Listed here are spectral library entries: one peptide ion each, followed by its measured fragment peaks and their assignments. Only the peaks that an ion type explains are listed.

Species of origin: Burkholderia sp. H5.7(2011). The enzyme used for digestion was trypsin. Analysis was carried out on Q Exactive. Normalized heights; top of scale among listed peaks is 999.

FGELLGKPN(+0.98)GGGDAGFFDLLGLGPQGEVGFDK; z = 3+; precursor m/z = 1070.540
229.120	29	int DL
262.140	113	y2
263.105	36	int FD
299.209	32	int LGK
300.157	92	int GEL
334.140	194	b3
376.186	29	y7++
409.209	38	y3
413.241	28	int GELL
447.224	161	b4
466.230	257	y4
488.739	98	y9++
517.254	40	y10++
532.313	47	a5
560.306	133	b5
565.301	157	y5
568.272	28	int PQGEVG
602.306	28	y12++
617.324	90	b6
686.322	46	b15++
694.349	39	y6
715.374	322	y14++
745.421	49	b7
751.364	221	y7
879.419	35	y8
890.915	251	b18++
958.466	38	y9-H2O
976.475	532	y9
1015.497	55	y10-H2O
1033.497	999	y10
1146.580	161	y11
1203.603	840	y12
1243.592	39	b13
1314.621	82	b14
1316.691	211	y13
1371.661	92	b15
1429.742	36	y14
1518.704	38	b16
1544.770	39	y15
Match confidence: 85%